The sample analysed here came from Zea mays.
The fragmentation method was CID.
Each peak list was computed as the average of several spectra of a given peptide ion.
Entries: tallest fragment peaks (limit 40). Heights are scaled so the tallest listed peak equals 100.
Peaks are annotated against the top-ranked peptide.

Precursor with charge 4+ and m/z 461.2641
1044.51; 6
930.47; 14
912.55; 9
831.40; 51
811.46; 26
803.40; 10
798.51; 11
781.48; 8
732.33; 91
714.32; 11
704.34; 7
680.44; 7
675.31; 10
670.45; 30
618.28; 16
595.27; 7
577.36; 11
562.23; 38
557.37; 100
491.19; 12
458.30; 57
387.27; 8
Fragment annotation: 387.27 [y3 +VLR] | 458.30 [y4 +A] | 557.37 [y5 +V] | 670.45 [y6 +L] | 798.51 [y7 +Q] | 912.55 [y8 +N] | 491.19 [b4] | 562.23 [b5 +A] | 675.31 [b6 +L] | 732.33 [b7 +G] | 831.40 [b8 +V] | 930.47 [b9 +V] | 1044.51 [b10 +N] | 781.48 [y7-NH3] | 714.32 [b7-H2O] | 704.34 [a7] | 803.40 [a8]
Rank 1: HHESALGVVNQLVAVLR
Probability: 99%
Next best: none close
Elemental formula: C81H136N26O23; Bonds covered: 11 of 16; Residues whose order the peaks leave open: H1-S4, V15-R17